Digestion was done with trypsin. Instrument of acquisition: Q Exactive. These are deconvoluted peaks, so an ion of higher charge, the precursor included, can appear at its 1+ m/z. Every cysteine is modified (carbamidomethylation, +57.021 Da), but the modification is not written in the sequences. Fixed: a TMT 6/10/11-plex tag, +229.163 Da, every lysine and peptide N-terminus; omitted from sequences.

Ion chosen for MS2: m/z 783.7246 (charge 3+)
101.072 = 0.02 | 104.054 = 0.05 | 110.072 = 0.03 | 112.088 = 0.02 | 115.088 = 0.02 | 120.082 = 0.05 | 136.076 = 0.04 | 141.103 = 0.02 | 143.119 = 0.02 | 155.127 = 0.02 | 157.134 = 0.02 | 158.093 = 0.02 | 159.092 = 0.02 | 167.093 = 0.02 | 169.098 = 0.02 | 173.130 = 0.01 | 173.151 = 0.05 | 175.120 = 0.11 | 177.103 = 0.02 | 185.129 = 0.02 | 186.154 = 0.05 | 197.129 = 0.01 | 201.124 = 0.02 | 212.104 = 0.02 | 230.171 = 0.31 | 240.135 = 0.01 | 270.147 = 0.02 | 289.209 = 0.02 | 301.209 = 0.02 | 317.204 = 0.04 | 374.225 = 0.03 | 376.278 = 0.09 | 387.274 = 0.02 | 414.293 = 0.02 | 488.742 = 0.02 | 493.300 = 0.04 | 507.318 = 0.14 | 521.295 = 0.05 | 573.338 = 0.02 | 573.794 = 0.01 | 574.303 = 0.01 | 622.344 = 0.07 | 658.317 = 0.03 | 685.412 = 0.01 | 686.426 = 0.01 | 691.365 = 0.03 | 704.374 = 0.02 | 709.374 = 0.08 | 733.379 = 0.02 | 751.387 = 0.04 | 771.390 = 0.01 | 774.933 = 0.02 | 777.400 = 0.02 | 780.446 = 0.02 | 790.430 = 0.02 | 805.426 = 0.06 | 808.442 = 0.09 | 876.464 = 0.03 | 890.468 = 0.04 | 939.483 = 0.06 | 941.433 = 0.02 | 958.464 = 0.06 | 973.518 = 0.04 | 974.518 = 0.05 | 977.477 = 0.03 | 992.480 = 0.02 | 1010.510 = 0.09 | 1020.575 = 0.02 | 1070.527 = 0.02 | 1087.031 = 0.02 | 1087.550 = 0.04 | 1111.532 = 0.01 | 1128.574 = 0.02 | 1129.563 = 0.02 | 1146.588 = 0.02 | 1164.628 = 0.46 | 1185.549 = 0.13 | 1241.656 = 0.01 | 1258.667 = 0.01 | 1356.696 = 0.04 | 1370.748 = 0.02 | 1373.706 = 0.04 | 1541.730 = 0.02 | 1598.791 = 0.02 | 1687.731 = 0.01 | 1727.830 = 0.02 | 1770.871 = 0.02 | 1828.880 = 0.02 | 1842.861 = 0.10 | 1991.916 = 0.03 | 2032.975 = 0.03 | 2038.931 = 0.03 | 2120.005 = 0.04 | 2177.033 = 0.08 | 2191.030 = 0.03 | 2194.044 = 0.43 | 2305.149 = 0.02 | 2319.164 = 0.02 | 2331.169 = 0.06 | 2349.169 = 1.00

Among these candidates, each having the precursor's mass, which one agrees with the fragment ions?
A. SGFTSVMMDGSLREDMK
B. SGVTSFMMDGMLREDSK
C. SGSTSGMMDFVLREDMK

SGFTSVMMDGSLREDMK (A). For the b and y ions, the match counts are 20 for A, 10 for B and 12 for C.

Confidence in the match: 99%
Interpreted peaks: Imm-M (104.054), Imm-R-NH3 (112.088), Imm-F (120.082), intact tag (230.171), a1 (289.209), b1 (317.204), b2 (374.225), y1 (376.278), a3 (493.300), y2 (507.318), b3 (521.295), y8-NH3²⁺ (574.303), b4 (622.344), b5-H2O (691.365), b5 (709.374), y4-H2O (733.379), y4 (751.387), a6 (780.446), b6-H2O (790.430), b6 (808.442), y5-NH3 (890.468), b7 (939.483), y6 (1020.575), b8 (1070.527), y8 (1164.628), b9 (1185.549), y11 (1541.730), b13 (1598.791), b14 (1727.830), y14 (1828.880), b15 (1842.861), y16 (2032.975), precursor (2349.169)